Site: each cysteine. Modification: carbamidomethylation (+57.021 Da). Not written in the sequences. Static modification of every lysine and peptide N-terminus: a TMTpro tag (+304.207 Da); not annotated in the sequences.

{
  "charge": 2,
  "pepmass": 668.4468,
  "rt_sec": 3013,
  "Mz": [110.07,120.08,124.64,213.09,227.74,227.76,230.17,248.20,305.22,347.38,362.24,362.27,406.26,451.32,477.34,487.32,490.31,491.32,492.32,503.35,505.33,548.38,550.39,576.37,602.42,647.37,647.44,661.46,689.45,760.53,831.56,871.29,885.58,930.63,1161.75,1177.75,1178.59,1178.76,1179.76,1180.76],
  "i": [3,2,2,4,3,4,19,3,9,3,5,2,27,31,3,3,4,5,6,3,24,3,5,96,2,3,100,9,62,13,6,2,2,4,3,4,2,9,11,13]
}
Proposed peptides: {"TVAIPVK": "99%"}
Modified residues: only the fixed ones; Chemical formula: C50[13C]14H112N10[15N]4O15; Precursor mass error: +0.6 ppm; Cleavages seen: 6 of 6; Residues the ladder does not order: none
Annotated peaks: 451.32: y1+, 550.39: y2+, 647.44: y3+, 760.53: y4+, 831.56: y5+, 930.63: y6+, 406.26: b1+, 505.33: b2+, 576.37: b3+, 689.45: b4+, 885.58: b6+, 487.32: b2-H2O+, 477.34: a2+, 548.38: a3+, 661.46: a4+, 305.22: whole tag

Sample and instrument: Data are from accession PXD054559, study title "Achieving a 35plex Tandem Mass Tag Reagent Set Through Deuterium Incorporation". The origin of the sample is Homo sapiens. Recorded for this sample: material: cells. The enzyme used for digestion was trypsin. Dissociation method: HCD.